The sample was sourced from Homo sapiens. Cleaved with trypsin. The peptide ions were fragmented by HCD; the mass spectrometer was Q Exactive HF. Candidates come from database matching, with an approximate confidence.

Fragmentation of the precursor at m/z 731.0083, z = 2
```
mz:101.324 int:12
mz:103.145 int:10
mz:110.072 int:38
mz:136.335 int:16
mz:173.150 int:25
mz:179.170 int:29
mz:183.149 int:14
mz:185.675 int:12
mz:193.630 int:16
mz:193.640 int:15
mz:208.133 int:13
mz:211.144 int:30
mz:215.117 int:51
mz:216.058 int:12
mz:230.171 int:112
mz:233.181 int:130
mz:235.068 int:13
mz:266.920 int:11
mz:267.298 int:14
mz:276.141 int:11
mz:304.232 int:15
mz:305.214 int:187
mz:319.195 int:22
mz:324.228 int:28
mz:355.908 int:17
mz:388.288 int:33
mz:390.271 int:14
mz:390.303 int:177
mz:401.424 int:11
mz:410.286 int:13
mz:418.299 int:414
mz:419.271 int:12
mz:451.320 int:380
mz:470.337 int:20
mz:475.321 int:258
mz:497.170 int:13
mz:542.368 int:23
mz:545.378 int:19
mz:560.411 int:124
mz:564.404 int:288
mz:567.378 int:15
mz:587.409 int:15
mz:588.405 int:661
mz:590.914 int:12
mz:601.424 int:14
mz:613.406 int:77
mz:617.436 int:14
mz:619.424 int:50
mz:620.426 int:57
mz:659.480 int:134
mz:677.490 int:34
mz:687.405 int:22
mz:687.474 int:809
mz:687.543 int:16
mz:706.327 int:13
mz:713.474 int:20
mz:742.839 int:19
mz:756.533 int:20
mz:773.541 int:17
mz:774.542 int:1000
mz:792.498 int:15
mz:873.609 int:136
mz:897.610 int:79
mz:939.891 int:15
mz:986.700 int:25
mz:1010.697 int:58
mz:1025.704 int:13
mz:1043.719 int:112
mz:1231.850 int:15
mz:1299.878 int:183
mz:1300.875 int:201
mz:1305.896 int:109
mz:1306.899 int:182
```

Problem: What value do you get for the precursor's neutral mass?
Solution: 1460.002 Da, obtained as 2 × (m/z − 1.00728).

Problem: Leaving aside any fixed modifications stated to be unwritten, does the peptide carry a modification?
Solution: Yes, as follows: a TMTpro tag on the N-terminus and a TMTpro tag on K8.

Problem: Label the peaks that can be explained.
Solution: 451.320 is y1+, 564.404 is y2+, 677.490 is y3+, 774.542 is y4+, 873.609 is y5+, 986.700 is y6+, 1043.719 is y7+, 418.299 is b1+, 475.321 is b2+, 588.405 is b3+, 687.474 is b4+, 897.610 is b6+, 1010.697 is b7+, 659.480 is y3-H2O+, 756.533 is y4-H2O+, 390.303 is a1+, 560.411 is a3+, 183.149 is int(PI-CO), 211.144 is int(PI), 324.228 is int(PIL), 305.214 is cleaved tag

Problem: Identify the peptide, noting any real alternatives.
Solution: (+304.21)-IGLVPILK(+304.21)
Confidence: very high

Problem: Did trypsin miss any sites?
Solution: Zero missed sites.

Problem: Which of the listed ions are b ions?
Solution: b1, b2, b3, b4, b6 and b7.

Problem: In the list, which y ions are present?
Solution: y1, y2, y3, y4, y5, y6 and y7.

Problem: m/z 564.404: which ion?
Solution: m/z 564.404 is y2+: the last 2 residues (LK), charge 1+.